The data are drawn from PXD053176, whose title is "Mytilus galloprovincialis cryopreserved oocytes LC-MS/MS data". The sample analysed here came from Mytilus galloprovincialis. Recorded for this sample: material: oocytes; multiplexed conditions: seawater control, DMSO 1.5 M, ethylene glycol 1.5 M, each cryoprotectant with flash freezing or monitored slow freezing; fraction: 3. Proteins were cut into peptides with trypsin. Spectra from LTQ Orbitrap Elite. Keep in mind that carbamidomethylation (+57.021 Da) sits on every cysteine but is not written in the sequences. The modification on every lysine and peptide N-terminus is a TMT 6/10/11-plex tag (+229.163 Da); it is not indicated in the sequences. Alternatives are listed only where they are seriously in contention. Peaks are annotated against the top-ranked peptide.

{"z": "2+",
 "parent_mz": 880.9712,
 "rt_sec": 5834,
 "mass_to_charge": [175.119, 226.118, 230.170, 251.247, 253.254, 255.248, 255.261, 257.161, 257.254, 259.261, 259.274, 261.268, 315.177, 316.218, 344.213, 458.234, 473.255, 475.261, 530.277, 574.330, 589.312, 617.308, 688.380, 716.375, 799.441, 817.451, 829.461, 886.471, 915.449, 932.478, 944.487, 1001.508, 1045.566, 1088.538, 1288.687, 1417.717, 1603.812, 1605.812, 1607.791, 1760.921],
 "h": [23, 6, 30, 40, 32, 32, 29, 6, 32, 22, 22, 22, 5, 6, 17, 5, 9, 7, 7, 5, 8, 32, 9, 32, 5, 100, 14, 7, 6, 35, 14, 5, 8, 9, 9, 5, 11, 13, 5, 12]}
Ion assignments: {"y1": 175.119, "y5": 475.261, "y6": 574.330, "y9": 817.451, "y10": 932.478, "y11": 1045.566, "y14": 1288.687, "y15": 1417.717, "b1": 344.213, "b2": 473.255, "b3": 530.277, "b4": 617.308, "b5": 716.375, "b6": 829.461, "b7": 944.487, "b8": 1001.508, "b9": 1088.538, "y2-NH3": 257.161, "y5-NH3": 458.234, "y9-H2O": 799.441, "y10-NH3": 915.449, "a1": 316.218, "a4": 589.312, "a5": 688.380, "precursor": 1760.921, "tag ion": 230.170}
Candidate: NEGSVIN[+0.9840]GSVVGGSVR [0.99]
Modified residues: deamidation on N7 | Theoretical neutral mass: 1759.9267 Da | Intensity explained: 60% | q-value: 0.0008 | Order taken from the database: G12-V15